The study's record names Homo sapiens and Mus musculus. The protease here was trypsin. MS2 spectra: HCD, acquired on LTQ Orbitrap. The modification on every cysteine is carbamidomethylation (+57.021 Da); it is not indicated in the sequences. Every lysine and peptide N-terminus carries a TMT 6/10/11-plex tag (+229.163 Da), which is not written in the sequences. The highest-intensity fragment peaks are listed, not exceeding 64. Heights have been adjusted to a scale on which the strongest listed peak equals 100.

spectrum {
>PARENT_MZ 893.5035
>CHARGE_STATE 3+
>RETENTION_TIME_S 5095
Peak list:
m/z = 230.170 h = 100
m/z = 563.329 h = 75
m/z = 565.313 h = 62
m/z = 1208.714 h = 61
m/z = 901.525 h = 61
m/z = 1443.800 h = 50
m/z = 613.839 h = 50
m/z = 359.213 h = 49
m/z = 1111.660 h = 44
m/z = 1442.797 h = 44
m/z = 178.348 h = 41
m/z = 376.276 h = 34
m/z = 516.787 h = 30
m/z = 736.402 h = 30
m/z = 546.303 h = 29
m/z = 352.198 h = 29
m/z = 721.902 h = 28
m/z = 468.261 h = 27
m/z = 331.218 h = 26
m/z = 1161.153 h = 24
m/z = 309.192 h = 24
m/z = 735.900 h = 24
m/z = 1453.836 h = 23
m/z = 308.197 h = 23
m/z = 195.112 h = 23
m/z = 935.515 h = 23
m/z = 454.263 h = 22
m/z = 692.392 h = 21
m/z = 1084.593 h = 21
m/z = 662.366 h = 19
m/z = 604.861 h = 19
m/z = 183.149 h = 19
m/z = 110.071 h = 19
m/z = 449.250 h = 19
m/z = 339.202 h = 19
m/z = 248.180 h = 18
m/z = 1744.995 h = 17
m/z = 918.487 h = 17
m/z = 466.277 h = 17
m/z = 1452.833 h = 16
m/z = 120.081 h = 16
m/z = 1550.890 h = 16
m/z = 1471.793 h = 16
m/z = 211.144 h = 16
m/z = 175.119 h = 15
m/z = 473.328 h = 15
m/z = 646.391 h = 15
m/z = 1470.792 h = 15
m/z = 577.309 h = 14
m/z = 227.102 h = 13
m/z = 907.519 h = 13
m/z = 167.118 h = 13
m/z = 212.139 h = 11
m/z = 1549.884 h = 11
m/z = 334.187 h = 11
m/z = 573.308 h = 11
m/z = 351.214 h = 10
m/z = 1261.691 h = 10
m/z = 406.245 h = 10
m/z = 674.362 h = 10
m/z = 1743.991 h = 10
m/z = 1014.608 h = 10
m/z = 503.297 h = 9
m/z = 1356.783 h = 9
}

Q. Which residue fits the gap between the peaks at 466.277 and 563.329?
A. gap=97.052; residue=proline (P); residue mass=97.053

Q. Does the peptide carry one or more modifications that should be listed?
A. No, none to report.

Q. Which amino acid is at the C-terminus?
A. Arginine, written R.

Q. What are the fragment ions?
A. 175.119 is y1, 466.277 is y4, 563.329 is y5, 901.525 is y8, 1014.608 is y9, 1111.660 is y10, 1208.714 is y11, 604.861 is y11^2, 1452.833 is y13, 1549.884 is y14, 1743.991 is y16, 359.213 is b1, 935.515 is b6, 468.261 is b6^2, 516.787 is b7^2, 565.313 is b8^2, 613.839 is b9^2, 662.366 is b10^2, 1470.792 is b11, 735.900 is b11^2, 351.214 is y3-18, 352.198 is y3-17, 449.250 is y4-17, 546.303 is y5-17, 674.362 is y6-17, 692.392 is b4-17, 918.487 is b6-17, 331.218 is a1, 907.519 is a6, 1442.797 is a11, 167.118 is internal PP-28, 183.149 is internal PL-28, 195.112 is internal PP, 211.144 is internal PL, 227.102 is internal PE, 308.197 is internal PPL, 339.202 is internal PLQ, 577.309 is internal PPRPE, 646.391 is internal PPLPLQ, 120.081 is Imm-F, 230.170 is intact tag, 736.402 is b11^2 isotope, 1443.800 is a11 isotope, 1453.836 is y13 isotope, 1471.793 is b11 isotope, 1550.890 is y14 isotope, 1744.995 is y16 isotope

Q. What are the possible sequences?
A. EPPRPEPPPPFPPLPLQPPPPR [confident, 99%]

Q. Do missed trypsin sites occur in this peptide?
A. None were missed.

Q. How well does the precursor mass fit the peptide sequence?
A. m/z calculated: 893.5055. Resulting error: -2.3 ppm.